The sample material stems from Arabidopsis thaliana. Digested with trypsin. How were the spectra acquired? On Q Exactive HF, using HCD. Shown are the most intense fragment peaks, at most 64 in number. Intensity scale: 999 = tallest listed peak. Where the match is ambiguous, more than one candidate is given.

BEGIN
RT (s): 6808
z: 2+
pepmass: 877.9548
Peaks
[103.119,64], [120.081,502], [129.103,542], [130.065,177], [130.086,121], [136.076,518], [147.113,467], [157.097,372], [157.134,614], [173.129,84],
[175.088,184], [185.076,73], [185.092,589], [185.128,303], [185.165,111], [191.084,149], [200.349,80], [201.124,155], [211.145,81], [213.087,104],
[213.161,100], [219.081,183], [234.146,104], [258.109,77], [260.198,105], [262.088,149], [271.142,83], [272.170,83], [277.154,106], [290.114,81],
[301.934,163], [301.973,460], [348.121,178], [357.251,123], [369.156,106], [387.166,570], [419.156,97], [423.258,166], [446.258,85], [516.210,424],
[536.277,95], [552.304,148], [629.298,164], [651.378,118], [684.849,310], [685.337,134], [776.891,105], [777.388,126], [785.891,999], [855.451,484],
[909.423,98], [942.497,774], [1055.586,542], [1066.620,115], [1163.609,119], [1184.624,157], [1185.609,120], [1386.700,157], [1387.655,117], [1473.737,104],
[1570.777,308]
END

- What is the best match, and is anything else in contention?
  1) AIPSW[Oxidation]ELSGFVEYIK (90%)

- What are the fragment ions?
  y13^2 (785.891), y8 (942.497), a2 (157.134), internal-PS (185.092), internal-PSW[Oxidation] (387.166), y1-H2O (129.103), y9 (1055.586), immonium Y (136.076), immonium F (120.081), y7 (855.451), y1 (147.113), internal-PSW[Oxidation]E (516.210), internal-PS-CO (157.097), y11-H2O^2 (684.849), y13 (1570.777), b2 (185.128), y3 (423.258), internal-PSW[Oxidation]EL (629.298), y10 (1184.624), y11 (1386.700), internal-LS (201.124), y4 (552.304), y11-NH3^2 (685.337), y13-NH3^2 (777.388), y1-NH3 (130.086), b11-H2O (1185.609), y5 (651.378), internal-YI (277.154), internal-PSW[Oxidation]-H2O (369.156), y13-H2O^2 (776.891), y2 (260.198), y12 (1473.737), internal-SW[Oxidation]E (419.156), internal-LS-CO (173.129), internal-IP (211.145), internal-SW[Oxidation] (290.114)

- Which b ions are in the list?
  b2.

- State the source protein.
  BIIDXI-like protein At5g11420 (At5g11420, Q9LYE7), residues 52 to 66 (not unique: other genes encoding it, 1).